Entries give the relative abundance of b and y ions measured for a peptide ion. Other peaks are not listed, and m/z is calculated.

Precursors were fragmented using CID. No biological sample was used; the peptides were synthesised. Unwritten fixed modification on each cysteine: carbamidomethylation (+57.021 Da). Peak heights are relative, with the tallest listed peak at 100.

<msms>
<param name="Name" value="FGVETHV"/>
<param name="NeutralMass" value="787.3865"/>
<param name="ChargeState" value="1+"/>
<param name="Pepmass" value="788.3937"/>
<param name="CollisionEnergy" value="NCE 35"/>
<mzs>255.145 356.193 433.208 485.235 534.256 584.304 641.325 671.315</mzs>
<intensities>16 19 2 8 4 17 5 100</intensities>
<label>"y(2)" "y(3)" "b(4)" "y(4)" "b(5)" "y(5)" "y(6)" "b(6)"</label>
</msms>

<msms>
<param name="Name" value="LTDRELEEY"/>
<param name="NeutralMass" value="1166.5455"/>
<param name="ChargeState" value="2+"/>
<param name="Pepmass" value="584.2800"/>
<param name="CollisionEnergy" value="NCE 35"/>
<mzs>182.081 215.139 243.637 311.124 429.222 440.166 486.267 493.743 527.738 553.250 615.310 682.293 728.394 838.394 857.436 953.421 986.479 1054.469</mzs>
<intensities>28 5 2 15 8 9 6 87 2 4 10 2 55 4 100 13 90 3</intensities>
<label>"y(1)" "b(2)" "b(4)++" "y(2)" "b(7)++" "y(3)" "b(4)" "b(8)++" "y(8)++" "y(4)" "b(5)" "y(5)" "b(6)" "y(6)" "b(7)" "y(7)" "b(8)" "y(8)"</label>
</msms>

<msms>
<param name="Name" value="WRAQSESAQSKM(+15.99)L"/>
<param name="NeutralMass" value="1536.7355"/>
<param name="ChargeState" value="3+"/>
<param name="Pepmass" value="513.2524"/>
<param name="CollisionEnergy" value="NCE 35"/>
<mzs>172.097 247.636 271.645 279.137 311.665 315.161 343.188 347.184 379.683 390.700 407.232 414.225 423.199 455.221 458.717 494.264 498.737 522.747 542.283 562.766 566.263 598.285 622.323 629.315 630.310 676.335 693.360 703.828 758.358 780.392 845.390 909.435 916.427 1131.518 1259.613</mzs>
<intensities>1 1 2 10 7 2 5 8 10 17 16 20 13 20 40 69 20 11 11 2 15 16 44 10 80 76 15 100 18 14 6 1 6 1 1</intensities>
<label>"b(2)++" "y(4)++" "b(4)++" "y(2)" "y(5)++" "b(5)++" "b(2)" "y(6)++" "b(6)++" "y(7)++" "y(3)" "b(3)" "b(7)++" "y(8)++" "b(8)++" "y(4)" "y(9)++" "b(9)++" "b(4)" "y(10)++" "b(10)++" "y(11)++" "y(5)" "b(5)" "b(11)++" "y(12)++" "y(6)" "b(12)++" "b(6)" "y(7)" "b(7)" "y(8)" "b(8)" "b(10)" "b(11)"</label>
</msms>

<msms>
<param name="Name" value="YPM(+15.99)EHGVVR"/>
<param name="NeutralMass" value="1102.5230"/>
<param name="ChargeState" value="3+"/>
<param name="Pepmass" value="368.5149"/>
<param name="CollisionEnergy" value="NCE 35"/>
<mzs>137.597 175.119 261.123 274.187 284.172 337.634 348.693 415.679 422.211 430.277 470.737</mzs>
<intensities>1 2 2 2 1 6 1 1 11 7 100</intensities>
<label>"y(2)++" "y(1)" "b(2)" "y(2)" "y(5)++" "b(5)++" "y(6)++" "b(7)++" "y(7)++" "y(4)" "y(8)++"</label>
</msms>

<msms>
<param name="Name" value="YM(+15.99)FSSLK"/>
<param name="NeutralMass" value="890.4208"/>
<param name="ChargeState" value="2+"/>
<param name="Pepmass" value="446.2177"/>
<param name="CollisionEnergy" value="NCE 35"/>
<mzs>147.113 260.197 311.106 347.229 364.686 434.261 458.174 545.206 581.329 728.365 745.323</mzs>
<intensities>5 22 17 3 2 11 3 2 100 14 2</intensities>
<label>"y(1)" "y(2)" "b(2)" "y(3)" "y(6)++" "y(4)" "b(3)" "b(4)" "y(5)" "y(6)" "b(6)"</label>
</msms>

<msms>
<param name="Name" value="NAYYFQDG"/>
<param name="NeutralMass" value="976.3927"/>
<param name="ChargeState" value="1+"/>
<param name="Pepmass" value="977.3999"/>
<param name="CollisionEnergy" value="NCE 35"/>
<mzs>319.125 349.151 466.193 512.214 629.257 659.282 787.341 792.320 863.357 902.368</mzs>
<intensities>6 17 22 27 41 48 64 49 8 100</intensities>
<label>"y(3)" "b(3)" "y(4)" "b(4)" "y(5)" "b(5)" "b(6)" "y(6)" "y(7)" "b(7)"</label>
</msms>

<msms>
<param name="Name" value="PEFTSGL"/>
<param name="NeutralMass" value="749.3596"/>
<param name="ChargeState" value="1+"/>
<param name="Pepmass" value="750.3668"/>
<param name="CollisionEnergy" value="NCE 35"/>
<mzs>227.103 276.155 374.171 377.203 475.219 524.271 562.251 619.272 653.314</mzs>
<intensities>51 12 95 7 100 85 89 86 6</intensities>
<label>"b(2)" "y(3)" "b(3)" "y(4)" "b(4)" "y(5)" "b(5)" "b(6)" "y(6)"</label>
</msms>

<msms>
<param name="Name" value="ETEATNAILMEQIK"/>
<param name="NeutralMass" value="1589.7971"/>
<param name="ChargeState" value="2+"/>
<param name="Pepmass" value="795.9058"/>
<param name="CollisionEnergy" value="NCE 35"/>
<mzs>260.197 360.140 388.255 431.177 473.276 517.298 532.225 580.821 616.339 646.268 648.339 680.861 717.305 731.385 761.423 830.389 874.507 943.473 945.544 1059.587 1074.514 1160.634 1203.556 1231.672 1331.615 1360.714 1444.699 1461.762</mzs>
<intensities>9 11 11 9 13 49 7 2 27 42 51 11 51 20 100 51 67 49 47 44 16 18 11 42 7 4 11 4</intensities>
<label>"y(2)" "b(3)" "y(3)" "b(4)" "y(8)++" "y(4)" "b(5)" "y(10)++" "y(11)++" "b(6)" "y(5)" "y(12)++" "b(7)" "y(13)++" "y(6)" "b(8)" "y(7)" "b(9)" "y(8)" "y(9)" "b(10)" "y(10)" "b(11)" "y(11)" "b(12)" "y(12)" "b(13)" "y(13)"</label>
</msms>

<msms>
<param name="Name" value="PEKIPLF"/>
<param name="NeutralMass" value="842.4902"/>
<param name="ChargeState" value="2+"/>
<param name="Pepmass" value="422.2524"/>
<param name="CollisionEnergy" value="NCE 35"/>
<mzs>166.086 227.103 279.170 283.171 309.205 339.713 355.198 373.726 376.223 468.282 489.307 565.334 617.402 678.419 746.445</mzs>
<intensities>37 11 7 19 3 100 5 3 23 24 3 8 24 31 10</intensities>
<label>"y(1)" "b(2)" "y(2)" "b(5)++" "y(5)++" "b(6)++" "b(3)" "y(6)++" "y(3)" "b(4)" "y(4)" "b(5)" "y(5)" "b(6)" "y(6)"</label>
</msms>

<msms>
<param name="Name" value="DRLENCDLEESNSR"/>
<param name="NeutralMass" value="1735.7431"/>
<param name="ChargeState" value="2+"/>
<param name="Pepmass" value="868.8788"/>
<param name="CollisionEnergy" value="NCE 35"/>
<mzs>272.135 463.226 514.262 592.269 628.305 721.311 788.336 811.365 834.395 903.362 949.422 1016.447 1109.453 1145.489 1223.496 1274.532 1352.538 1361.564 1465.622 1475.607 1562.639</mzs>
<intensities>1 11 5 13 2 4 7 100 42 34 4 4 4 11 10 10 2 1 4 2 1</intensities>
<label>"b(2)" "y(4)" "b(4)" "y(5)" "b(5)" "y(6)" "b(6)" "y(13)++" "y(7)" "b(7)" "y(8)" "b(8)" "y(9)" "b(9)" "y(10)" "b(10)" "y(11)" "b(11)" "y(12)" "b(12)" "b(13)"</label>
</msms>

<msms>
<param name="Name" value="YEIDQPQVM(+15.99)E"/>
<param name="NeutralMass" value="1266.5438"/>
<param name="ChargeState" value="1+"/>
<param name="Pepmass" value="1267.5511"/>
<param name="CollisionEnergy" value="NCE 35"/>
<mzs>394.164 521.224 619.276 649.283 746.336 747.334 862.361 874.394 973.463 975.445 1120.498</mzs>
<intensities>3 1 100 3 2 8 7 6 43 7 27</intensities>
<label>"y(3)" "b(4)" "y(5)" "b(5)" "b(6)" "y(6)" "y(7)" "b(7)" "b(8)" "y(8)" "b(9)"</label>
</msms>

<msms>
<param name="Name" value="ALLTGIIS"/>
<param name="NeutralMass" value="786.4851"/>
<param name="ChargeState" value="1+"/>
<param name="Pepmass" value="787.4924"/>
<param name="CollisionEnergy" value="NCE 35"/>
<mzs>298.213 399.260 456.282 490.287 569.366 603.371 682.450 716.455</mzs>
<intensities>2 6 14 8 99 7 100 3</intensities>
<label>"b(3)" "b(4)" "b(5)" "y(5)" "b(6)" "y(6)" "b(7)" "y(7)"</label>
</msms>

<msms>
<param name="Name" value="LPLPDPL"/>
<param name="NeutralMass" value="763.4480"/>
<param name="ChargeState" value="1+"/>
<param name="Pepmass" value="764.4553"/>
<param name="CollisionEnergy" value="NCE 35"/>
<mzs>229.155 324.228 344.182 421.281 441.234 536.308 554.318 633.361 651.371</mzs>
<intensities>29 13 4 2 60 100 18 2 13</intensities>
<label>"y(2)" "b(3)" "y(3)" "b(4)" "y(4)" "b(5)" "y(5)" "b(6)" "y(6)"</label>
</msms>